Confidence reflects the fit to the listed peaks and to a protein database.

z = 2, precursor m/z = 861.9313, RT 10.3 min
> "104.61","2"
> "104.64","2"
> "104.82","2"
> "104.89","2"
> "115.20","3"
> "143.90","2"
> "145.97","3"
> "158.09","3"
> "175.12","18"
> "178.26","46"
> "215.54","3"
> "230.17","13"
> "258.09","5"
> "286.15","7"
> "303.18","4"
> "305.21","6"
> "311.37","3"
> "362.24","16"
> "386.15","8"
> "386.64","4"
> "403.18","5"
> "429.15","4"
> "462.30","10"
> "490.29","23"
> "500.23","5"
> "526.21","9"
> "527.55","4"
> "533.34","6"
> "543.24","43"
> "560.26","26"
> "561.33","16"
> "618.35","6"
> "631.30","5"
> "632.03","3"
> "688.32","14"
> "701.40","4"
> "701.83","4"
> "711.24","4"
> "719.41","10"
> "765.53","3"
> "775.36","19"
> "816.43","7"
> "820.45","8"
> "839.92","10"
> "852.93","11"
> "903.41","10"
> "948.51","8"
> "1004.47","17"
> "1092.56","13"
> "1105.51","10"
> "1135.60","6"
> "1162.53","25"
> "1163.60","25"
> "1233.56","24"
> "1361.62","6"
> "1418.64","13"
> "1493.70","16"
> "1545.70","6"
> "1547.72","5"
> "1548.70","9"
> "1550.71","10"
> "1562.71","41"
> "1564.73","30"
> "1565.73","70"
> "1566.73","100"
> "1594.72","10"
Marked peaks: 158.09: y1-NH3; 175.12: y1; 258.09: PC[Carbamidomethyl] internal; 286.15: y2-NH3; 303.18: y2; 305.21: cleaved tag; 362.24: b1; 386.15: PC[Carbamidomethyl]Q internal; 462.30: a2; 490.29: b2; 533.34: a3; 543.24: y4-NH3; 560.26: y4; 561.33: b3; 618.35: b4; 631.30: y5; 688.32: y6; 701.40: b5-H2O; 719.41: b5; 775.36: y7; 820.45: b6; 852.93: precursor-H2O++; 903.41: y8; 948.51: b7; 1004.47: y9; 1092.56: b9; 1105.51: y10; 1162.53: y11; 1163.60: b10; 1233.56: y12; 1361.62: y13
Matches: {"[TMTpro]-GQAGTTQSGAPC[Carbamidomethyl]QR": "99%"}
Mods: a TMTpro tag on the N-terminus and carbamidomethylation on C12 | Elemental formula: C62[13C]7H116N22[15N]2O25S | Precursor error: +2.4 ppm | Intensity explained: 47% | Bonds covered: 12 of 13 | Protein: Coagulation factor XII (F12, Q80YC5) | Position in protein: 227-240 | Organism: Mus musculus

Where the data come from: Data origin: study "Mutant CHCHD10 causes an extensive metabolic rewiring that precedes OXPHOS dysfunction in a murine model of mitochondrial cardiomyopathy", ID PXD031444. Sample organism: Mus musculus. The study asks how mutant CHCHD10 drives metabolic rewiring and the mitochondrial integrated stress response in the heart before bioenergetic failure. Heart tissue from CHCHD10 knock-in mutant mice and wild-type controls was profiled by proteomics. Conditions of this sample: material: heart. The proteins were cleaved with trypsin. Data were collected with HCD fragmentation on Orbitrap Fusion Lumos.